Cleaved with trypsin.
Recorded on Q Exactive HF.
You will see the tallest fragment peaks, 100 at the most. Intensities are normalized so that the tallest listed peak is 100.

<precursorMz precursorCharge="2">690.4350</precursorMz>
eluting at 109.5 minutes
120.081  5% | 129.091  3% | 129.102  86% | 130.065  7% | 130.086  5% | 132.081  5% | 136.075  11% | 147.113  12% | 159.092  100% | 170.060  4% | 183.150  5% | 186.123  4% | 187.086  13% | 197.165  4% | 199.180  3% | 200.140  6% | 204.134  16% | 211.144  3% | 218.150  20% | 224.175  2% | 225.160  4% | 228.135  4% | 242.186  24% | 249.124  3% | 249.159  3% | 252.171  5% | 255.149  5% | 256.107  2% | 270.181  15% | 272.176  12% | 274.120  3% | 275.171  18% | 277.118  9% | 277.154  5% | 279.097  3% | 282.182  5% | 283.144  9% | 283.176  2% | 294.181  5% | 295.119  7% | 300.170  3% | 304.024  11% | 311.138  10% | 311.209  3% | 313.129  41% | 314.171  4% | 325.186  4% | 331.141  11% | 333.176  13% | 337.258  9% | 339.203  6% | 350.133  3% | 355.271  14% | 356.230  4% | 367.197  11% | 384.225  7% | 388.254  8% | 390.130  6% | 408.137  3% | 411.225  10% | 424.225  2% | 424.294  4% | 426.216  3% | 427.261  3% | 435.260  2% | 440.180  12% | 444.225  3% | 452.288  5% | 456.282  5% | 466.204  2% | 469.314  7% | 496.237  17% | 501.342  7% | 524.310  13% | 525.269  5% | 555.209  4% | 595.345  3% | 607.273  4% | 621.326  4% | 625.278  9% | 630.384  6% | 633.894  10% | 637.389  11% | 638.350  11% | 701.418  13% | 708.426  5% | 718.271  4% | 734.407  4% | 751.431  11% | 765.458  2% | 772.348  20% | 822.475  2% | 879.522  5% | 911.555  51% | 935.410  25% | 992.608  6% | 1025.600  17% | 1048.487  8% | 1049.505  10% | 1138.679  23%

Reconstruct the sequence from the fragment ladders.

Taking the precursor at m/z 690.4350 with its charge of 2+, we get a neutral mass of 1378.855 Da.

The y ladder begins at 19.018 (water plus a proton) and is read from the C-terminus:
y1 147.113: +128.095 = K
y2 204.134: +57.021 = G
y3 275.171: +71.037 = A
y4 388.254: +113.083 = L/I
y5 501.342: +113.088 = L/I
y6 630.384: +129.042 = E
y7 701.418: +71.034 = A
y9 911.555: +210.137 = a gap, perhaps L/I + P
y10 1025.600: +114.045 = N
y11 1138.679: +113.079 = L/I
What remains between the final y ion and the whole peptide (MH+)? 241.18 = a gap, perhaps K + L/I

Beginning at a proton (1.007), read the b ions from the N-terminus:
b2 242.186: +241.179 = a gap, perhaps K + L/I
b3 355.271: +113.085 = L/I
b4 469.314: +114.043 = N
b 879.522: +410.208 = a stretch of undetermined residues
b 992.608: +113.086 = L/I

Together the steps give [241.179 Da]LN[210.137 Da]AELLAGK, with each open stretch written as its mass. Mass does not tell L from I, so L stands for either.

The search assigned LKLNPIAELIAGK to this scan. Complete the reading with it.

241.179 Da is LK, whose residues add up to 241.179.
210.137 Da is PI, whose residues add up to 210.137.
Calculated mass 1378.855 Da; observed 1378.855 Da.

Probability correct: 99%
Matched peaks: 129.102 (y(1)-H2O), 130.086 (y(1)-NH3), 147.113 (y(1)), 186.123 (y(2)-H2O), 204.134 (y(2)), 224.175 (b(2)-H2O), 225.160 (b(2)-NH3), 242.186 (b(2)), 275.171 (y(3)), 282.182 (internal PIA), 314.171 (internal IAE), 325.186 (internal LNP), 337.258 (b(3)-H2O), 355.271 (b(3)), 356.230 (internal KLN), 388.254 (y(4)), 411.225 (internal PIAE), 452.288 (b(4)-NH3), 456.282 (y(9)++), 469.314 (b(4)), 501.342 (y(5)), 524.310 (internal PIAEL), 630.384 (y(6)), 633.894 (y(12)++), 637.389 (internal PIAELI), 701.418 (y(7)), 879.522 (b(8)), 911.555 (y(9)), 992.608 (b(9)), 1025.600 (y(10)), 1138.679 (y(11))
Further peaks fit a co-eluting peptide: GSWLYFEYDAK (2+, m/z 689.82): 218.150 (y(2)), 331.141 (b(3)), 333.176 (y(3)), 444.225 (b(4)), 496.237 (y(4)), 625.278 (y(5)), 772.348 (y(6)), 935.410 (y(7))